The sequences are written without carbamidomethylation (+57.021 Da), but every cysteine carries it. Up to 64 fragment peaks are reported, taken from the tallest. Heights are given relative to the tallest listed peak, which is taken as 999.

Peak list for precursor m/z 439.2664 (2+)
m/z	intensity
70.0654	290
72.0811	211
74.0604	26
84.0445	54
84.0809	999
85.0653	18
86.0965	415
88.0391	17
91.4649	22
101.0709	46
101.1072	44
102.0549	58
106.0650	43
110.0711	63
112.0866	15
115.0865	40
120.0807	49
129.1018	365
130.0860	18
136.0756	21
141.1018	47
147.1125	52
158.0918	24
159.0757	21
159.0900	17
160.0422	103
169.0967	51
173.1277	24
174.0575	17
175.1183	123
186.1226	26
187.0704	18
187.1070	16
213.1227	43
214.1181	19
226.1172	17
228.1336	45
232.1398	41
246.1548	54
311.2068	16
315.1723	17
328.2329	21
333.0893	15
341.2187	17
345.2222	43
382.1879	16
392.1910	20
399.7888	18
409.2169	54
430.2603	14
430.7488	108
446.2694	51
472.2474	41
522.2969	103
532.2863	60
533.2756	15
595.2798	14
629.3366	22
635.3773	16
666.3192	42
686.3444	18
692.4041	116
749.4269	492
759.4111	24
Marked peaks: 175.1183 (y1 +R), 409.2169 (y3 +FS), 522.2969 (y4 +L), 635.3773 (y5 +I), 692.4041 (y6 +G), 749.4269 (y7 +G), 186.1226 (b2 +KG), 158.0918 (y1-17), 392.1910 (y3-17), 169.0967 (b2-17), 226.1172 (b3-17), 101.1072 (a1), 430.2603 (precursor-18(2+)), 430.7488 (precursor-17(2+)), 228.1336 (int GGI), 341.2187 (int GGIL), 84.0809 (K-17 immonium), 86.0965 (L/I immonium), 112.0866 (R-17 immonium), 120.0807 (F immonium)
Best match: KGGILFSR (0.99)
Mods: none; Monoisotopic mass: 876.5181 Da; Matched intensity: 56%; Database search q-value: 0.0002; Protein match: CMRF35-like molecule 9 (CD300LG, Q6UXG3); Protein positions: 53-60; Protein's organism: Homo sapiens; Observed mass: 876.518 Da; Order not fixed by the main ion series: F6-S7

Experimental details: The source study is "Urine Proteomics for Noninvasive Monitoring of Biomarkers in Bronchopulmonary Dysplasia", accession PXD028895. Source species: Homo sapiens. Sample conditions: material: urine; time: within 72 hours of birth; extract: MStern Blotting tryptic digest. Enzymatic digestion was performed using trypsin. Mass spectrometer: Q Exactive. Fragmentation method: HCD.